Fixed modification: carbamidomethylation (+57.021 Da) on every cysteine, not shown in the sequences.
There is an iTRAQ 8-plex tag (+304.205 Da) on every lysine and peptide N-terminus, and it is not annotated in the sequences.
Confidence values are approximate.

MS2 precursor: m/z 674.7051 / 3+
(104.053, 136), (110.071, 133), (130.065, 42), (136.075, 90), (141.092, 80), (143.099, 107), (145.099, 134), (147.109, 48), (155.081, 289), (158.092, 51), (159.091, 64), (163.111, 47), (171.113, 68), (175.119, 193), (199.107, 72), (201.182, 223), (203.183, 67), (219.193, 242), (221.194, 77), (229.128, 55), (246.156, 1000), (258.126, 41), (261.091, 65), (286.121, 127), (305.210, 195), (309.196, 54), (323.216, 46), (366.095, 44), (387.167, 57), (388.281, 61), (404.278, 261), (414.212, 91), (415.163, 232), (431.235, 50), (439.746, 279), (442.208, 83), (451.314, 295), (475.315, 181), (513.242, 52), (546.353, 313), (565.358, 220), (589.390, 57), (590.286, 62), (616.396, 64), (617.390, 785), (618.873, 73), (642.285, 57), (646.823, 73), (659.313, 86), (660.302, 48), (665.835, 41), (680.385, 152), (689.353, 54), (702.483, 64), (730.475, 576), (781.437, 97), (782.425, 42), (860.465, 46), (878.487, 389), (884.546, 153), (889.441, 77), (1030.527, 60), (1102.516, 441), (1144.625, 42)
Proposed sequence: VAAALPGMEPTDNK - 99%
Elemental formula: C74[13C]14H148N22[15N]2O27S
Theoretical neutral mass: 2021.1077 Da
Error: -7.0 ppm
Bonds covered: 11 of 13
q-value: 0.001
Precursor neutral mass: 2021.093 Da
Order not fixed by the main ion series: P6-G7, M8-E9
Annotation: y1 451.314, y2 565.358, y3 680.385, y4 781.437, y5 878.487, y5^2 439.746, y9^2 646.823, b1 404.278, b2 475.315, b3 546.353, b4 617.390, b5 730.475, b7 884.546, b9 1144.625, y5-18 860.465, y5-17^2 431.235, a5 702.483, int PG 155.081, int PT-28 171.113, int PT 199.107, int ME 261.091, int PGM 286.121, int PGME 415.163, imm. M 104.053, whole tag 305.210

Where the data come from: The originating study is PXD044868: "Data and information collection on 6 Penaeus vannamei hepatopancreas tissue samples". Taxon: Penaeus vannamei. Sample details: material: hepatopancreas; treatment: white spot syndrome virus infection; time: 12 h post infection. The peptides come from proteins digested with trypsin. Acquisition instrument: Q Exactive HF.